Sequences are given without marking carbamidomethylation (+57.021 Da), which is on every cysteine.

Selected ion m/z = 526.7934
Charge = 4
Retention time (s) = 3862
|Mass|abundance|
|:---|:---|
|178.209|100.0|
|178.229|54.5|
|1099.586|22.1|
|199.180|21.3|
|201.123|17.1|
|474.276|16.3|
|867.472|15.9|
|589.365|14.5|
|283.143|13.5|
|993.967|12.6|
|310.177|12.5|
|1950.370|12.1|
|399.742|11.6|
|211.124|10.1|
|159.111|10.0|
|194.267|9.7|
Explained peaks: 474.276 [y3 +K[+114.0429]GR], 1099.586 [y9], 201.123 [b2 +IS]
Likeliest peptide: ISDLGLAVHVPEGQTIK[+114.0429]GR (confidence 0.60)
Neutral mass: 2103.144 Da

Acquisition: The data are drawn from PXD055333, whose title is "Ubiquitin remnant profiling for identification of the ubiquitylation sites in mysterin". organism=Homo sapiens. Recorded for this sample: strain: HEK293T; material: cells; genotype: mysterin RING finger and ATPase mutant (H4014N/K2426A/K2775A) overexpression; extract: K-ε-GG ubiquitin remnant peptide enrichment. The protease used was trypsin. Run on Orbitrap Fusion Lumos, fragmented with HCD.